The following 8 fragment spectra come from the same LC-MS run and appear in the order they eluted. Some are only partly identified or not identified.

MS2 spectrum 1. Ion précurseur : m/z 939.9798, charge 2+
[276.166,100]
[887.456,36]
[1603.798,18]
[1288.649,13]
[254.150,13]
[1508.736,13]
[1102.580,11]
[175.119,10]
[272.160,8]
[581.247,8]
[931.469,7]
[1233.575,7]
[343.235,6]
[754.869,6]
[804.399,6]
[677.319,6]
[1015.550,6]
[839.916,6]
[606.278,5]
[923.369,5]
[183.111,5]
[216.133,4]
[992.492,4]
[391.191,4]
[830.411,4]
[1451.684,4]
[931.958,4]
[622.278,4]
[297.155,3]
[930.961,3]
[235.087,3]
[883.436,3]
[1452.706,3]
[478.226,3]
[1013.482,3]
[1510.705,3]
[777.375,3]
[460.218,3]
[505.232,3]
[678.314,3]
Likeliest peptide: LSAVGYGESKPIATNN[Deamidated]TR
Confidence: 99%
Precursor error: -1.7 ppm
Labelled peaks:
175.119 y1+
183.111 b2-H2O+
216.133 int. SK
254.150 b3-H2O+
272.160 b3+
276.166 y2+
391.191 y3+
505.232 y4+
606.278 y5+
677.319 y6+
754.869 y14++
777.375 b8+
804.399 y15++
839.916 y16++
883.436 y17++
887.456 y8+
930.961 p-H2O++
931.469 p-NH3++
992.492 b10+
1015.550 y9+
1102.580 y10+
1288.649 y12+
1451.684 y13+
1508.736 y14+
1603.798 b16+

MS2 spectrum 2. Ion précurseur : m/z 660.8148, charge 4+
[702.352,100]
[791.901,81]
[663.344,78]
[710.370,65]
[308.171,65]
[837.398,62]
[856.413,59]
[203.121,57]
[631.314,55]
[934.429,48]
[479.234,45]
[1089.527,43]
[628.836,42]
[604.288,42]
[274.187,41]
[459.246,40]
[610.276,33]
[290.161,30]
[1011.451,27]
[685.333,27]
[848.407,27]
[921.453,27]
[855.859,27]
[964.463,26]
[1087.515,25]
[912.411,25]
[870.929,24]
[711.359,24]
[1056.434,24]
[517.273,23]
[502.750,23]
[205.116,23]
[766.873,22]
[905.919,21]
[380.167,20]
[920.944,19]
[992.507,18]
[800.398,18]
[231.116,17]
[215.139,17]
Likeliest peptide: GAHNVMTSEEYYGRDLIANNEVR isolated at M+2
Confidence: 99%
Labelled peaks:
231.116 b5-H2O++
274.187 y2+
380.167 b4+
479.234 b5+
517.273 y4+
610.276 b6+
628.836 y11++
631.314 y5+
685.333 y6-NH3+
702.352 y6+
710.370 y12++
791.901 y13++
837.398 y21+++
855.859 b15++
856.413 y14++
912.411 b16++
920.944 y15++
921.453 y15++ 13C
964.463 y16++
1056.434 b10+

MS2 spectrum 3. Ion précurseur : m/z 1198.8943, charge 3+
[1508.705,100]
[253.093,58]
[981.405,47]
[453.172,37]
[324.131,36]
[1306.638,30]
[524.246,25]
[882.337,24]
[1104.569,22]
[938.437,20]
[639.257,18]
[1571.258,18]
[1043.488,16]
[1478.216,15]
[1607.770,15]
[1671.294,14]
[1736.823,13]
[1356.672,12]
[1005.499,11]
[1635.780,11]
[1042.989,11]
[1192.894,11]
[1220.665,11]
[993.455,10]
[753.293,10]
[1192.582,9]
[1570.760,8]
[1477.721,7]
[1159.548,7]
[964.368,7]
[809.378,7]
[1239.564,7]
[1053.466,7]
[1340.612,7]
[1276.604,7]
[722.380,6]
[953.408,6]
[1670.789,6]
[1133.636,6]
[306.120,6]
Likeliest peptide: DHAEWNEVPVVSLDHQEVPATSVDLWDSFDR isolated at M+2
Confidence: 99%
Labelled peaks:
253.093 b2+
306.120 b3-H2O+
324.131 b3+
453.172 b4+
524.246 y4+
639.257 b5+
753.293 b6+
882.337 b7+
938.437 y7+
953.408 a8+
981.405 b8+
993.455 b17++
1042.989 b18++
1043.488 b18++ 13C
1053.466 y8+
1239.564 y10+
1276.604 b11+
1306.638 y23++
1340.612 y11+
1508.705 y13+
1570.760 y27++
1571.258 y27++ 13C
1607.770 y14+
1670.789 y29++
1671.294 y29++ 13C
1736.823 y15+

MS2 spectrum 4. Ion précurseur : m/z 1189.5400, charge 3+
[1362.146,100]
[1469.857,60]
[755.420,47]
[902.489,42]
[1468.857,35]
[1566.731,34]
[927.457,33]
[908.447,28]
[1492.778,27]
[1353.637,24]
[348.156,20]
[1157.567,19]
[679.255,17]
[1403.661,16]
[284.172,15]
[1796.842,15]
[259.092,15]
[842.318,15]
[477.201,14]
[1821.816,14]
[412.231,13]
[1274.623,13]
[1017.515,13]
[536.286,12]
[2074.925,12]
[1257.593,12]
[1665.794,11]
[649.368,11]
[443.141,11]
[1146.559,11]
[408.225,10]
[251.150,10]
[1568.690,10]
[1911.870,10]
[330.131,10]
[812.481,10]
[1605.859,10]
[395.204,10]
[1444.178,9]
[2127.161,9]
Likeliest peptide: FAEESDYPPVNQLYDMVYEQEDFPFVQHK isolated at M+2
Confidence: 99%
Labelled peaks:
259.092 int. EE
284.172 y2+
330.131 int. AEE
348.156 b3+
395.204 y3-NH3+
408.225 int. PPVN
412.231 y3+
477.201 b4+
536.286 int. PPVNQ
649.368 int. PPVNQL
679.255 b6+
755.420 y6+
842.318 b7+
902.489 y7+
1017.515 y8+
1146.559 y9+
1257.593 y10-NH3+
1274.623 y10+
1353.637 y22-NH3++
1362.146 y22++
1403.661 y11+
1566.731 y12+
1665.794 y13+
1796.842 y14+
1911.870 y15+
2074.925 y16+

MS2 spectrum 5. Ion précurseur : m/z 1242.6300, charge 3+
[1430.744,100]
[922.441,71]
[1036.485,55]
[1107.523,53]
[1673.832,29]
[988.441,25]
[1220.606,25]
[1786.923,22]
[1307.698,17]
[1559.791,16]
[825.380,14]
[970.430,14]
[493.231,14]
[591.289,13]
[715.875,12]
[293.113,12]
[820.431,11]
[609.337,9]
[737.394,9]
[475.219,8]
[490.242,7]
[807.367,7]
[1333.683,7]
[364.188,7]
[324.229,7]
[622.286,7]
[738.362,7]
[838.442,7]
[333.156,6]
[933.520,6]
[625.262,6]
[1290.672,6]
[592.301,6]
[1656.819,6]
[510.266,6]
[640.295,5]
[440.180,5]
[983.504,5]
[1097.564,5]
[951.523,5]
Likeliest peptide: SIYEFGQYPINGQVQTILNEPLLANPSFTWER isolated at M+1
Confidence: 80%
Other possibilities: SIYEFGQYPIN[Deamidated]GQVQTILNEPLLANPSFTWER, probability 20%
A deamidated peptide is hard to tell from a heavier isotope of the unmodified one.
Labelled peaks (first sequence):
293.113 int. YE
324.229 int. PLL
333.156 int. FGQ
364.188 b3+
440.180 int. YEF
475.219 b4-H2O+
490.242 y3+
493.231 b4+
510.266 int. PINGQ
591.289 y4+
609.337 int. PINGQV
622.286 b5-H2O+
640.295 b5+
715.875 y12++
738.362 y5+
807.367 b7-H2O+
825.380 b7+
922.441 y7+
970.430 b8-H2O+
988.441 b8+
1036.485 y8+
1107.523 y9+
1220.606 y10+
1333.683 y11+
1430.744 y12+
1559.791 y13+
1656.819 y14-NH3+
1673.832 y14+
1786.923 y15+

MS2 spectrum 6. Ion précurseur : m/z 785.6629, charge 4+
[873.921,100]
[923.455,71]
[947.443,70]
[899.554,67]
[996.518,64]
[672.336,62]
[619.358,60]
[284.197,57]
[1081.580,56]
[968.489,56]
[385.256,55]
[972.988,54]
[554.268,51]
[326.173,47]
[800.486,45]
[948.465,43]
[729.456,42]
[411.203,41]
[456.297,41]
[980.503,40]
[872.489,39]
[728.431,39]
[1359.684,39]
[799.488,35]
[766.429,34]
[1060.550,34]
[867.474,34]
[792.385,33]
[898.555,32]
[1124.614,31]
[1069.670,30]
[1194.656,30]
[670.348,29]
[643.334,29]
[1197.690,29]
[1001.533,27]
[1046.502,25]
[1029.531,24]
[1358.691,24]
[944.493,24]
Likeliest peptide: IGLMPMPLDILVVYEDNTKETFYAPLR isolated at M+1
Confidence: 99%
Labelled peaks:
284.197 b3+
326.173 int. PLD
385.256 y3+
456.297 y4+
554.268 int. PMPLD
619.358 y5+
643.334 b6+
670.348 y11++
766.429 y6+
792.385 y13++
867.474 y7+
873.921 y14++
923.455 y15++
968.489 b9+
972.988 y16++
996.518 y8+
1029.531 y17++
1081.580 b10+
1124.614 y9+
1194.656 b11+

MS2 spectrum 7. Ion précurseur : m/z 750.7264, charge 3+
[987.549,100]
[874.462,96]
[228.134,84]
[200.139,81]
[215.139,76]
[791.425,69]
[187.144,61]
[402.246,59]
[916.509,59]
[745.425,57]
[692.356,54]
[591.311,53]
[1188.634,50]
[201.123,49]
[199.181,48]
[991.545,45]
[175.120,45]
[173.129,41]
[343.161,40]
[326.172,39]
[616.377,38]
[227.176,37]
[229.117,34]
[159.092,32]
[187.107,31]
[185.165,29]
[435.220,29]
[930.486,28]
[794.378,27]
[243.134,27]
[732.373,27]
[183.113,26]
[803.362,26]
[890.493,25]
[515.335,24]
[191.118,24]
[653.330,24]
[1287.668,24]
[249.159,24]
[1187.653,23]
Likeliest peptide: NIDVTFPLDMLTVVTGVSGSGK
Confidence: 85%
Other possibilities: another sequence or form, probability 15%
Precursor error: -1.8 ppm
Labelled peaks:
187.107 y2-NH3+
200.139 a2+
228.134 b2+
326.172 int. PLD
343.161 b3+
435.220 y5+
591.311 y7+
692.356 y8+
791.425 y9+
890.493 y10+
991.545 y11+
Probably co-isolated: VQNEQGFFLSILEETLGGLR [z=3] - y1+ 175.120, y4+ 402.246, y6+ 616.377, y7+ 745.425, y8+ 874.462, y9+ 987.549

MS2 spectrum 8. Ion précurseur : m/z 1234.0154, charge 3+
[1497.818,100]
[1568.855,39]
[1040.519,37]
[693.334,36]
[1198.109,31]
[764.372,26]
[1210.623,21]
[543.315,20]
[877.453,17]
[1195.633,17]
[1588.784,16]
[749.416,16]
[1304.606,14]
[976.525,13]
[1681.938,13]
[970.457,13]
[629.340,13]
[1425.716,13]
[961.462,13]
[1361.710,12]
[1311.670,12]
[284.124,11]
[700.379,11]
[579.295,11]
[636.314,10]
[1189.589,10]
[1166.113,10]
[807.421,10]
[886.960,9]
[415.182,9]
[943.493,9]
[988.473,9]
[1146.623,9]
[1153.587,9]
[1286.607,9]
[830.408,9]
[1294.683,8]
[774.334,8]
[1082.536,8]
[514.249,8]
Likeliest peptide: DKVSLPADVSSQYISSLLLIAPSLENGLELELVGK isolated at M+2
Confidence: 60%
Other possibilities: another sequence or form, probability 40%
Labelled peaks:
284.124 int. PAD
543.315 b5+
749.416 y14++
830.408 b16-H2O++
886.960 b17-H2O++
943.493 b18-H2O++
1082.536 b11-NH3+
1497.818 y14+
1568.855 y15+
1681.938 y16+

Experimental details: Taxon: Maribacter sp. MAR_2009_72. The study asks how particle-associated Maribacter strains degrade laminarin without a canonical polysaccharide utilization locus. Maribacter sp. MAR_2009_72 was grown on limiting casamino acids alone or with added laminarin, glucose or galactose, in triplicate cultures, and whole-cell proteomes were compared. enzyme=trypsin. Instrument: Q Exactive HF, HCD.